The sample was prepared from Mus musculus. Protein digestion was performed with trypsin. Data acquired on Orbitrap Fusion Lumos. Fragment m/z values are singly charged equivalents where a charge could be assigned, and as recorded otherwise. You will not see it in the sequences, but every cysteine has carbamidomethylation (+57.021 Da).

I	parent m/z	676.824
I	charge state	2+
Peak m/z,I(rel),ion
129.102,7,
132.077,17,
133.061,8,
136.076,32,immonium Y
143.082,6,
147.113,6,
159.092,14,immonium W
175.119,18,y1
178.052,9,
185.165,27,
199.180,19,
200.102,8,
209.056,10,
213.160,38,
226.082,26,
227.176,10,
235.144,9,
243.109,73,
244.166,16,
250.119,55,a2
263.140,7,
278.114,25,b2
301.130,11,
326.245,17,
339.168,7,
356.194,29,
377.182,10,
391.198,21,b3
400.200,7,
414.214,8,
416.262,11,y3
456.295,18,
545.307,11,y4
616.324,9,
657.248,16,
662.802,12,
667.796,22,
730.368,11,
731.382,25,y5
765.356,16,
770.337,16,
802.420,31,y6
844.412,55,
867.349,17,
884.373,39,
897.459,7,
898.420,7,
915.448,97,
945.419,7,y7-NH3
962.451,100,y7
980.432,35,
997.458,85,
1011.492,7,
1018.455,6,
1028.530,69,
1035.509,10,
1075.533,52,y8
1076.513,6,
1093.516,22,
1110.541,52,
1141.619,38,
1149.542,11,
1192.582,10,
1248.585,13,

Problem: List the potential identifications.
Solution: NYICAWELQR
Estimated confidence: 99%
Could also be: -

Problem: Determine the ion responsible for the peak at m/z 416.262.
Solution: mz=416.262; ion=y3; description=the last 3 residues (LQR), charge 1+

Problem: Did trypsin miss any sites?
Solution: No missed sites.

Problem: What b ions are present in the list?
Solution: b2 and b3.